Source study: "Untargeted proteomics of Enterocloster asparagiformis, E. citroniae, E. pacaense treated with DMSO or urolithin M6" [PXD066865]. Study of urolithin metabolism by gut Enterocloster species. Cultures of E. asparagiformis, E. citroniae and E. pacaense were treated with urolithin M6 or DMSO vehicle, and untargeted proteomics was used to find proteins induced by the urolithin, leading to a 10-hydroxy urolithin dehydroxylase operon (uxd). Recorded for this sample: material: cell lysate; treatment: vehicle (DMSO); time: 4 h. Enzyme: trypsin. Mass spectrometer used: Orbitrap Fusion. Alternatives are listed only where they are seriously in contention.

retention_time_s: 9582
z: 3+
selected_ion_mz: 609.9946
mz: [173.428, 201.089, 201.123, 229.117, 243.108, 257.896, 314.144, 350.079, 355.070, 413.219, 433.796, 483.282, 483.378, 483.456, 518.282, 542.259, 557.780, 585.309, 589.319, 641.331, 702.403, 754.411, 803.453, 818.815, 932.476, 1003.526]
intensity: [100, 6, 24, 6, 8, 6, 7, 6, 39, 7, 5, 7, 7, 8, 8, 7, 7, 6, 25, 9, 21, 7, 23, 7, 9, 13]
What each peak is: 201.089 is int AE, 201.123 is a2, 229.117 is b2, 243.108 is int NQ, 314.144 is int NQA, 518.282 is y4, 542.259 is b5, 589.319 is y5, 641.331 is b6, 702.403 is y6, 754.411 is b7, 803.453 is y7, 932.476 is y8, 1003.526 is y9
Best match: DINQAVLAAETLAEEIK - almost certain
Elemental formula: C79H134N20O29; Theoretical neutral mass: 1826.9626 Da; Matched intensity: 46%; Cleavages seen: 10 of 16; Source protein: Uncharacterized protein (CLOSTASPAR_01711, C0CXI8); Order taken from the database: D1-I2, N3-A5, E14-K17